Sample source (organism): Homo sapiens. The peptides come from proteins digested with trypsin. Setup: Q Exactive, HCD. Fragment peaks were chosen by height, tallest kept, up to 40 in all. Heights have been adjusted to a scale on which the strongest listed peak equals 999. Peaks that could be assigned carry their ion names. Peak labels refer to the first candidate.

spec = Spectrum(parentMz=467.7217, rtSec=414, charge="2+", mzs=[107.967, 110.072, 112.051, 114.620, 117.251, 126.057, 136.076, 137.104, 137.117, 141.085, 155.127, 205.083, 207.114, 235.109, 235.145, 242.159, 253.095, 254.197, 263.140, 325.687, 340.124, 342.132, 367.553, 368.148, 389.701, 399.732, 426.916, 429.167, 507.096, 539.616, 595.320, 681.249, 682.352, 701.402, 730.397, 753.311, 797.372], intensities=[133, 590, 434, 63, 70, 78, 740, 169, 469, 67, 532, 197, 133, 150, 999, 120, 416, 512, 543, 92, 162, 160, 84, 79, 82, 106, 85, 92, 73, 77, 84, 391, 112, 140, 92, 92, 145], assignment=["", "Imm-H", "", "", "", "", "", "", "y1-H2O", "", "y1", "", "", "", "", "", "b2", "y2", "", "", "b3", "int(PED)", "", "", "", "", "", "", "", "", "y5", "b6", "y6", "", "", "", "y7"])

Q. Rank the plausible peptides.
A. HDSPEDVK[+8.0142], 0.99

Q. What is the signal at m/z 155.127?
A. m/z 155.127: y1, the last residue (K), charge 1+.

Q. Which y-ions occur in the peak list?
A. y1, y2, y5, y6 and y7.